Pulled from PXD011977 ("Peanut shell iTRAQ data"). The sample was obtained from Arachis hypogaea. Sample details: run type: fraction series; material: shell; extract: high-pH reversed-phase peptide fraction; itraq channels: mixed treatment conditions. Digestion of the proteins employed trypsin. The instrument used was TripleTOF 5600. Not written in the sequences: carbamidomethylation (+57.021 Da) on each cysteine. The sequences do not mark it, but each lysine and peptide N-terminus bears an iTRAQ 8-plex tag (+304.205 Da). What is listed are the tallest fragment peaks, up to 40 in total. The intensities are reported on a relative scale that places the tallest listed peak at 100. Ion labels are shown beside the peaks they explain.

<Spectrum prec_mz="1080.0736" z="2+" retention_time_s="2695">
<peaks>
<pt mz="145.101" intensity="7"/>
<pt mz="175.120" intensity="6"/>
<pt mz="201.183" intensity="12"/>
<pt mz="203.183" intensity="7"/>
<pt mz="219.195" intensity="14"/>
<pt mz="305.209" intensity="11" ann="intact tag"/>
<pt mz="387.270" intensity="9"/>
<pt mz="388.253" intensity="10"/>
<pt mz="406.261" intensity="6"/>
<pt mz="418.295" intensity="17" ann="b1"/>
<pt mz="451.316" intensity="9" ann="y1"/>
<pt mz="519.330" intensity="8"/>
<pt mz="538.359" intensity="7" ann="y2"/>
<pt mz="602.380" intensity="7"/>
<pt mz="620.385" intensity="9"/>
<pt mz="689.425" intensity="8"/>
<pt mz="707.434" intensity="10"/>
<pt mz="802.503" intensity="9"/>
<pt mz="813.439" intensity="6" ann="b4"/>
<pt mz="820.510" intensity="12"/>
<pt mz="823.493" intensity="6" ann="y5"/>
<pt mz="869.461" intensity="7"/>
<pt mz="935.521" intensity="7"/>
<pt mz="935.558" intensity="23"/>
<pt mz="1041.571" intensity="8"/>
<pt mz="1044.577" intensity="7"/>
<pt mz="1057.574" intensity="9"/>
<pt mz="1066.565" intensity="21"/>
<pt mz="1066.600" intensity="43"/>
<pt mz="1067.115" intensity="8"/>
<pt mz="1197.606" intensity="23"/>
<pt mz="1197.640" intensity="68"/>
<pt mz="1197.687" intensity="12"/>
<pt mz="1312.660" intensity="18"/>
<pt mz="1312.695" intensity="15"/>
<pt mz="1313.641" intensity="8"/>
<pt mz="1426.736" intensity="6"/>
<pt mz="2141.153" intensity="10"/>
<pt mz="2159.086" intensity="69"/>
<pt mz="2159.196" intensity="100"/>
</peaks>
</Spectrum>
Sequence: LMTYNFFDGDISK
How sure: high
Monoisotopic mass: 2158.1230 Da
Error: +4.5 ppm
Share of listed intensity explained: 9%
Backbone bonds with an ion: 5 of 12
Protein: Bet v I/Major latex protein domain-containing protein (Ahy_B07g088139, A0A444YDS6)
Residues: 82-94
Order not fixed by the main ion series: M2-Y4, N5-D8, G9-I11